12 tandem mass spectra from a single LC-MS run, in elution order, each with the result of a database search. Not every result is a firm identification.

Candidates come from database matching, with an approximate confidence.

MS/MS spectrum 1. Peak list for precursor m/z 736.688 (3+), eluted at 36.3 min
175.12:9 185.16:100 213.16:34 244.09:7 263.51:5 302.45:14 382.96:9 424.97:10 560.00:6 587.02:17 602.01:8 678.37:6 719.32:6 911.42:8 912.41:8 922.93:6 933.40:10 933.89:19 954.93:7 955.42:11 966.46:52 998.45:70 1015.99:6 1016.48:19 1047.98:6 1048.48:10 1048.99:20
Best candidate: IVSSAM(+15.99)EPDREYHFGQAVR [long shot]
Neutral mass: 2207.042 Da
Explained peaks: [(185.16, "a2"), (998.45, "y17++"), (966.46, "y17-CH4SO++"), (213.16, "b2"), (1048.99, "y18++ iso2"), (1048.48, "y18++ iso1"), (175.12, "y1"), (911.42, "y15++"), (954.93, "y16++"), (1047.98, "y18++"), (922.93, "y16-CH4SO++"), (1015.99, "y18-CH4SO++")]

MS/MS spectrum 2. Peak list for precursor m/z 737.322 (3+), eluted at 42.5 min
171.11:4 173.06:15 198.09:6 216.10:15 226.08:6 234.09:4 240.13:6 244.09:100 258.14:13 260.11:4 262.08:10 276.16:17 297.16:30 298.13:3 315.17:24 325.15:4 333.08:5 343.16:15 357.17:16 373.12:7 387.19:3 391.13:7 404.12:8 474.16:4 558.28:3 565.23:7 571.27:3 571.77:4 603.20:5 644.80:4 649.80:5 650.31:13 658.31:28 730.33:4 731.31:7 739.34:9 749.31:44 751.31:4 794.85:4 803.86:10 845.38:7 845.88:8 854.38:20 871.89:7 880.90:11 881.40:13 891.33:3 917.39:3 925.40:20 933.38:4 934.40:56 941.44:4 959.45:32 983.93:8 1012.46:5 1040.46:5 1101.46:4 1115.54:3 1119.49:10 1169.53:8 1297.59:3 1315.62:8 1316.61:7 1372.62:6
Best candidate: GDAVC(+57.02)TESGW(+31.99)RPLPSC(+57.02)EEK [very likely]
Molecular formula: C90H140N26O35S2
Taxon: Homo sapiens
Neutral mass: 2208.944 Da
Explained peaks: [(244.09, "b3"), (934.40, "y15++"), (749.31, "y6"), (959.45, "y8"), (658.31, "y10-H2O++"), (315.17, "a4"), (854.38, "y14++"), (925.40, "y15-H2O++"), (276.16, "y2"), (343.16, "b4"), (216.10, "a3"), (173.06, "b2"), (258.14, "y2-H2O"), (803.86, "y13++"), (262.08, "internal C(+57.02)T"), (739.34, "y12++"), (983.93, "y16++"), (845.88, "y14-NH3++"), (1315.62, "y10-H2O"), (1316.61, "y10-NH3"), (565.23, "y4"), (391.13, "internal C(+57.02)TE"), (845.38, "y7-NH3"), (373.12, "internal C(+57.02)TE-H2O"), (731.31, "precursor-H2O+++"), (226.08, "b3-H2O"), (1372.62, "y11-H2O"), (603.20, "internal PSC(+57.02)EE"), (260.11, "internal VC(+57.02)"), (325.15, "b4-H2O"), (474.16, "internal PSC(+57.02)E"), (171.11, "internal AV"), (234.09, "internal C(+57.02)T-CO"), (941.44, "y8-H2O"), (794.85, "y13-H2O++"), (730.33, "y12-H2O++"), (1115.54, "y9"), (387.19, "y3-H2O"), (558.28, "y9++")]

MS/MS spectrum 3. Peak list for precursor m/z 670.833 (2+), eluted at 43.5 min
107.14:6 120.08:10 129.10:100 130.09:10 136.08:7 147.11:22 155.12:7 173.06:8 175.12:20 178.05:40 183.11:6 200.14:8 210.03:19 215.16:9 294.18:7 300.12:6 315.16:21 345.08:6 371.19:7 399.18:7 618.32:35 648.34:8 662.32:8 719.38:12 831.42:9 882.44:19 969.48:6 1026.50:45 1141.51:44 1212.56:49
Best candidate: KADGSYAAW(+15.99)LSR [likely]
Neutral mass: 1339.651 Da
Explained peaks: [(1212.56, "y11"), (1026.50, "y9"), (1141.51, "y10"), (315.16, "b3"), (175.12, "y1"), (882.44, "y7"), (719.38, "y6"), (662.32, "precursor-NH3++"), (648.34, "y5"), (173.06, "internal DG"), (200.14, "b2"), (136.08, "Imm-Y"), (969.48, "y8"), (183.11, "b2-NH3")]

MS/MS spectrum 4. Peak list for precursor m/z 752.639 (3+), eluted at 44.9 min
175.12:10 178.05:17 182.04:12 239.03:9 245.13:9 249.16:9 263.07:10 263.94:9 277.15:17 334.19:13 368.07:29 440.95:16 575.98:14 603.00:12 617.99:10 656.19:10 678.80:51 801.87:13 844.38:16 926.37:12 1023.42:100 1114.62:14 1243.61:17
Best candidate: SC(+47.98)ESNSPFPVHPGTAEC(+57.02)C(+57.02)TK [toss-up]
Neutral mass: 2254.895 Da
Explained peaks: [(1023.42, "y9"), (678.80, "y12++"), (368.07, "b3"), (844.38, "y15++"), (334.19, "internal PVH"), (926.37, "y8"), (656.19, "b6"), (239.03, "b2"), (245.13, "internal PF")]

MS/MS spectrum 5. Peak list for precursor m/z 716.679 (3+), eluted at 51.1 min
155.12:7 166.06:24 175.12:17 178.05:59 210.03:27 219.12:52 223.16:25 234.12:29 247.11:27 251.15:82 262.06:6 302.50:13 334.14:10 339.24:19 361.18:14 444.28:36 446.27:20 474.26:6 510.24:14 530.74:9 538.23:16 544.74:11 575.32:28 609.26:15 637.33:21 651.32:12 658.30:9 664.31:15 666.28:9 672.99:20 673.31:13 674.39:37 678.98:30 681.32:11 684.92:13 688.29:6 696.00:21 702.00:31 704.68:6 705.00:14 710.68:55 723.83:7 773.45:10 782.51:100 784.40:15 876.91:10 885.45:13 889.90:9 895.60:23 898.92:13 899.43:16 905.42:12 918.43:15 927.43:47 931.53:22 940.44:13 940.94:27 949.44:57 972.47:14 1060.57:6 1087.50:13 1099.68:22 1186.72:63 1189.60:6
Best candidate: LHTEAQIQEEGTVVELTGR with a calcium ion in place of two protons (+37.947 Da); the site is not settled [very likely]
Taxon: Homo sapiens
Neutral mass: 2147.015 Da
Explained peaks: [(251.15, "b2"), (949.44, "y17++"), (710.68, "precursor-H2O+++"), (674.39, "y6"), (678.98, "y18+++"), (575.32, "y5"), (940.94, "y17-NH3++"), (223.16, "a2"), (931.53, "y9"), (446.27, "y4"), (175.12, "y1"), (899.43, "b16-H2O++"), (609.26, "b10++"), (940.44, "y17-H2O++"), (898.92, "y16++"), (544.74, "b9++"), (773.45, "y7"), (1189.60, "y11"), (1060.57, "y10"), (688.29, "b12++")]

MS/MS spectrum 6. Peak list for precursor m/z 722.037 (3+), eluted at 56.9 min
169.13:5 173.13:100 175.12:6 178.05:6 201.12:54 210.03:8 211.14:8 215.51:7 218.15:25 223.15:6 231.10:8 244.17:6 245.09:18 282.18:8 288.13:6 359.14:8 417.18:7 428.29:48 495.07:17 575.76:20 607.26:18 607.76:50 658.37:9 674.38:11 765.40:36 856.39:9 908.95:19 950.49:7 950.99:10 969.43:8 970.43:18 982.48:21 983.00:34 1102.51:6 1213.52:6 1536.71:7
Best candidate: TVFGTEPDM(+15.99)IRDGSTIPIAK [long shot]
Neutral mass: 2163.089 Da
Explained peaks: [(173.13, "a2"), (201.12, "b2"), (428.29, "y4"), (765.40, "y14++"), (218.15, "y2"), (982.48, "y18++"), (908.95, "y17++"), (950.99, "y18-CH4SO++ iso1"), (231.10, "internal TE"), (211.14, "internal IP"), (282.18, "internal PIA"), (950.49, "y18-CH4SO++")]

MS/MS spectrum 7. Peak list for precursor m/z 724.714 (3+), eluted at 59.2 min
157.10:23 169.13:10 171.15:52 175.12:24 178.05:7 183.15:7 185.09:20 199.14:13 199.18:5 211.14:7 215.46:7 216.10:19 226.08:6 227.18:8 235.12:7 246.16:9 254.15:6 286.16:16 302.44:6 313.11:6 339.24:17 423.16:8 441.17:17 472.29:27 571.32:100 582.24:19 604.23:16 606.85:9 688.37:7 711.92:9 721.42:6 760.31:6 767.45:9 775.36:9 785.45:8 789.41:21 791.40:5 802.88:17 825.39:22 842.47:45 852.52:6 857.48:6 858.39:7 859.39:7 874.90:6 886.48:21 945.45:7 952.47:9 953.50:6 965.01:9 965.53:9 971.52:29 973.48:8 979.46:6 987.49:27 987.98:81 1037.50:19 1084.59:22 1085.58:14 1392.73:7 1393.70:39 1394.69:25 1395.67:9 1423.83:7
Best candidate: ENSQYQPIKLQ(+0.98)GTLPVEAR [near certain]
Molecular formula: C95H154N26O32
Taxon: Homo sapiens
Neutral mass: 2171.120 Da
Explained peaks: [(571.32, "y5"), (842.47, "y8"), (971.52, "y9"), (175.12, "y1"), (1084.59, "y10"), (216.10, "a2"), (339.24, "internal PIK"), (441.17, "b4-H2O"), (286.16, "y5++"), (604.23, "b5-H2O"), (606.85, "y11++"), (965.01, "y17++"), (711.92, "y13++"), (767.45, "y7-H2O"), (246.16, "y2"), (785.45, "y7"), (226.08, "b2-H2O"), (953.50, "y9-H2O"), (313.11, "b3-H2O"), (857.48, "y15++")]

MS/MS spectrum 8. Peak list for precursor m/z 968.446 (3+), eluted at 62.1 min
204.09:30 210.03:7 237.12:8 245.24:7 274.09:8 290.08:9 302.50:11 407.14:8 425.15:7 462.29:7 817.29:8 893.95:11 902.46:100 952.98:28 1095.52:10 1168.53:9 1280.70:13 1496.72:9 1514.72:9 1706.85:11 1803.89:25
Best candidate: YTC(+57.02)QGN(+0.98)SWTPPISNSLTC(+57.02)EKDTLTK picked at isotope +1 [likely]; or YTC(+57.02)Q(+0.98)GNSWTPPISNSLTC(+57.02)EKDTLTK picked at isotope +1 [long shot]
Taxon: Homo sapiens
Neutral mass: 2902.316 Da (M+1 peak)
Explained peaks, taking the likeliest candidate: [(902.46, "y16++"), (952.98, "y17++"), (1803.89, "y16"), (893.95, "y16-NH3++"), (1706.85, "y15"), (1095.52, "y9"), (290.08, "internal C(+57.02)E"), (1496.72, "y13"), (237.12, "a2"), (407.14, "b3-H2O"), (462.29, "y4"), (425.15, "b3")]

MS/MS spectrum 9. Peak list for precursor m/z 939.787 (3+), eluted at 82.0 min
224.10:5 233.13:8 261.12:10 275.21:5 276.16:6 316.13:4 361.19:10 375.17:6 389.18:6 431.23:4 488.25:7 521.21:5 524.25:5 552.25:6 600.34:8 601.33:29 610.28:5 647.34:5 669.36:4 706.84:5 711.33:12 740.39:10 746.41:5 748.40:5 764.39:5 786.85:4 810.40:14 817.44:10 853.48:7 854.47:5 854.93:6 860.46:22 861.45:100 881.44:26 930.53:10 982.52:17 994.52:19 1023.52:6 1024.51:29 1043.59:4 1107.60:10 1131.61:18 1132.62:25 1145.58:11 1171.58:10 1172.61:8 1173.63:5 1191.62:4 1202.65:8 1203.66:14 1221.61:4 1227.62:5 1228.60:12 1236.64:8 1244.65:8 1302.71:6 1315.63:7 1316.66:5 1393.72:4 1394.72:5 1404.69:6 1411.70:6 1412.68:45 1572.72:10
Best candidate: LLQEGQALEYVC(+57.02)PSGFYPYPVQ(+0.98)TR picked at isotope +1 [very likely]
Molecular formula: C129H190N30O39S
Taxon: Homo sapiens
Neutral mass: 2816.339 Da (M+1 peak)
Explained peaks: [(861.45, "y7"), (1412.68, "y12"), (601.33, "y5"), (1024.51, "y8"), (982.52, "b9"), (1228.60, "y10"), (1145.58, "b10"), (1572.72, "y13"), (740.39, "b7"), (1171.58, "y9"), (261.12, "internal YP"), (1244.65, "b11"), (233.13, "internal YP-CO"), (853.48, "b8"), (1315.63, "y11"), (276.16, "y2"), (389.18, "internal PSGF"), (1404.69, "b12"), (552.25, "internal PSGFY"), (764.39, "y6"), (1227.62, "b11-NH3"), (706.84, "y12++"), (431.23, "y7++"), (786.85, "y13++"), (669.36, "b6")]

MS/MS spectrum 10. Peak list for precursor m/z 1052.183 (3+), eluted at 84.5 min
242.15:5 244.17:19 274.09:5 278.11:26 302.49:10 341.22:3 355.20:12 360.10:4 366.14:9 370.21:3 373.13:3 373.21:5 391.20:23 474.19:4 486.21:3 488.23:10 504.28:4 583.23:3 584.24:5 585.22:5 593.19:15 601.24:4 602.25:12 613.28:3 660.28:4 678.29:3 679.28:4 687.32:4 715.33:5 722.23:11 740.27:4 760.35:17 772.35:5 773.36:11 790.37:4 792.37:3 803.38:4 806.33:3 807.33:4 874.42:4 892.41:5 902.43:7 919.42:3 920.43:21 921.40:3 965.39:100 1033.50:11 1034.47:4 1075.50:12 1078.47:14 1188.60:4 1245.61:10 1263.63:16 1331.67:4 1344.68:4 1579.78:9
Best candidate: YNILPEKEEFPFALGVQTLPQTC(+47.98)DEPK [toss-up]
Neutral mass: 3153.527 Da
Explained peaks: [(965.39, "y8"), (278.11, "b2"), (391.20, "b3"), (244.17, "y2"), (760.35, "internal PEKEEF"), (1263.63, "b10"), (593.19, "internal PQTC(+47.98)D"), (1078.47, "y9"), (1075.50, "y19-H2O++"), (355.20, "y3-H2O"), (722.23, "internal PQTC(+47.98)DE"), (1245.61, "b10-H2O"), (488.23, "y4"), (373.21, "y3"), (242.15, "internal ALG"), (504.28, "b4"), (740.27, "y6"), (474.19, "y8-H2O++"), (613.28, "internal PEKEE"), (341.22, "internal NIL")]

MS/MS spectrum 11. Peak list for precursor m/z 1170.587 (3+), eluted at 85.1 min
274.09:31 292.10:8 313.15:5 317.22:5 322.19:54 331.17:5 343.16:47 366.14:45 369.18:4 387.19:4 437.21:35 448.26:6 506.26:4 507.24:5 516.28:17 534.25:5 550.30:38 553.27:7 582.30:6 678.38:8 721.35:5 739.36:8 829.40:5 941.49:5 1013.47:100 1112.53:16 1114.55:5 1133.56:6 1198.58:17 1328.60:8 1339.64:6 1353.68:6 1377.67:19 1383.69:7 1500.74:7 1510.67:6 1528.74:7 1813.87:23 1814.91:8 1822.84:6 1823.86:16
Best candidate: LNDLNSVLVM(+15.99)PTFHVPFTDLQVPSC(+47.98)KLDFR [long shot]
Neutral mass: 3508.739 Da
Explained peaks: [(1013.47, "y8"), (322.19, "y2"), (343.16, "b3"), (550.30, "y4"), (437.21, "y3"), (1813.87, "y15"), (1377.67, "y23++"), (1112.53, "y9"), (739.36, "b7-NH3"), (678.38, "y5"), (1528.74, "b27-NH3++"), (553.27, "b5-NH3"), (1353.68, "y11"), (582.30, "internal PTFHV"), (507.24, "y8++")]

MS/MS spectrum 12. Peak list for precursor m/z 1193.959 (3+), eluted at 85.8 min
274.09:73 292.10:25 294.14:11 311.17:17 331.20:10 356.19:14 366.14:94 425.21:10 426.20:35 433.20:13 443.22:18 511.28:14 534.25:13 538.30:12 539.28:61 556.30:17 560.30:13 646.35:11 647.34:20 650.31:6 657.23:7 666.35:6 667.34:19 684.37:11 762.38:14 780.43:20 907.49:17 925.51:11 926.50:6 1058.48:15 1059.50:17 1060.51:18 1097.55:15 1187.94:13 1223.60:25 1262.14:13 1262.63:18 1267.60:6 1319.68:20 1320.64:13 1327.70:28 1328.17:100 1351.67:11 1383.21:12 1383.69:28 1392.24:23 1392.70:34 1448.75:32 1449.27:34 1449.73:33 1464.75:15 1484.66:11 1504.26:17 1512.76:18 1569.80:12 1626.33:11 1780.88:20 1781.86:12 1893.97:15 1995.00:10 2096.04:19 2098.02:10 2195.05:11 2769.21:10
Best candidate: QTVNLQLQPYSLVTTLNSDLKYNALDLTNN(+0.98)GK [very likely]; or QTVNLQLQPYSLVTTLNSDLKYNALDLTN(+0.98)NGK [long shot]
These differ only in where the modification sits.
Molecular formula: C157H255N41O54
Taxon: Homo sapiens
Neutral mass: 3578.855 Da
Explained peaks, taking the likeliest candidate: [(1328.17, "y24++"), (539.28, "b5-NH3"), (426.20, "b4-NH3"), (1448.75, "y26++"), (1383.69, "y25-NH3++"), (1223.60, "y11"), (1319.68, "y24-NH3++"), (647.34, "y6"), (1780.88, "y16"), (780.43, "b7-NH3"), (667.34, "b6-NH3"), (2096.04, "y19"), (1512.76, "y27++"), (443.22, "b4"), (1060.51, "y10"), (311.17, "b3-H2O"), (556.30, "b5"), (1504.26, "y27-NH3++"), (907.49, "b8-H2O"), (1893.97, "y17"), (1464.75, "y13"), (762.38, "y7"), (356.19, "internal NLQ"), (534.25, "y5"), (560.30, "internal PYSLV"), (1187.94, "precursor-H2O+++"), (433.20, "y4"), (1383.21, "y25-H2O++"), (538.30, "b5-H2O"), (925.51, "b8"), (1351.67, "y12"), (684.37, "b6"), (1626.33, "y29++"), (1995.00, "y18"), (425.21, "b4-H2O"), (666.35, "b6-H2O")]

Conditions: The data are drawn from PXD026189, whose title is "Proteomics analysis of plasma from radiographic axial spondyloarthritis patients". Material from Homo sapiens was analysed. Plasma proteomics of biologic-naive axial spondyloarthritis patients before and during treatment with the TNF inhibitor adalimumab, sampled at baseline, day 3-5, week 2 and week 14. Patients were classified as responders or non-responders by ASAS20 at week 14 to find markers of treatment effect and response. Proteins were proteolysed with trypsin. The experiment used Q Exactive HF as its mass spectrometer.